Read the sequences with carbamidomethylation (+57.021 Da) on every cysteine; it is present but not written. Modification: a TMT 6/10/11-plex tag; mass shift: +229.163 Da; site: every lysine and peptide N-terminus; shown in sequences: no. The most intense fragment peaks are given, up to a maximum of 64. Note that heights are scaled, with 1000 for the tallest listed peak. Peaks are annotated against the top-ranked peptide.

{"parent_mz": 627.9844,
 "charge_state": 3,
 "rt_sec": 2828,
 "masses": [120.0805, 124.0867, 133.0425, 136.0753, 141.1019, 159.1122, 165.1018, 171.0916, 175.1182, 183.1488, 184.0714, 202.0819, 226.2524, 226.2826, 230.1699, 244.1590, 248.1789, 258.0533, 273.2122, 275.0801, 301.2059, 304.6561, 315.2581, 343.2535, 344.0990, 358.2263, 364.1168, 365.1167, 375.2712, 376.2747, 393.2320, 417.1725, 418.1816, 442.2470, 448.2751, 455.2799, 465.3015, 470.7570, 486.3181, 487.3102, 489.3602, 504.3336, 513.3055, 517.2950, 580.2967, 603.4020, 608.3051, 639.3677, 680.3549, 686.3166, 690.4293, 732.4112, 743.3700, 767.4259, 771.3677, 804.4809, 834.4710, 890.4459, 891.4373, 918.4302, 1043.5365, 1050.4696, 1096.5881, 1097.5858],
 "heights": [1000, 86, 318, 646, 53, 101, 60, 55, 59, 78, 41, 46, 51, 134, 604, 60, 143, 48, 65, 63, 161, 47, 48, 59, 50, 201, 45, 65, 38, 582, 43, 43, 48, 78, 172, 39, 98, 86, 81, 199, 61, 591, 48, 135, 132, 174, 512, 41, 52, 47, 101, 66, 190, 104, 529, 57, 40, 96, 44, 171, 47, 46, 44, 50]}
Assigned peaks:
376.2747 → y1 +K
504.3336 → y2 +Q
603.4020 → y3 +V
690.4293 → y4 +S
804.4809 → y5 +N
301.2059 → b1 +A
448.2751 → b2 +F
608.3051 → b3 +C
771.3677 → b4 +Y
918.4302 → b5 +F
487.3102 → y2-NH3
244.1590 → y2-NH3++
273.2122 → a1
743.3700 → a4
890.4459 → a5
184.0714 → internal NS-H2O
202.0819 → internal NS
275.0801 → internal CN
120.0805 → imm(F)
133.0425 → imm(C(cam))
136.0753 → imm(Y)
230.1699 → intact tag
Sequence: AFCYFCNSVQK
Reliability: 99%
Mods: only the fixed ones; Formula: C79[13C]8H130N18[15N]2O22S2; Monoisotopic mass: 1880.9319 Da; Cleavages seen: 10 of 10; Source protein: Zinc finger protein 330 (ZNF330, Q9Y3S2); Residues: 53-63; Stretches of unproven order: none

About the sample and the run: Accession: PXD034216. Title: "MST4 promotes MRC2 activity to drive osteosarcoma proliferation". The sample analysed here came from Homo sapiens. Digestion was done with trypsin. Measured on Orbitrap Fusion (HCD).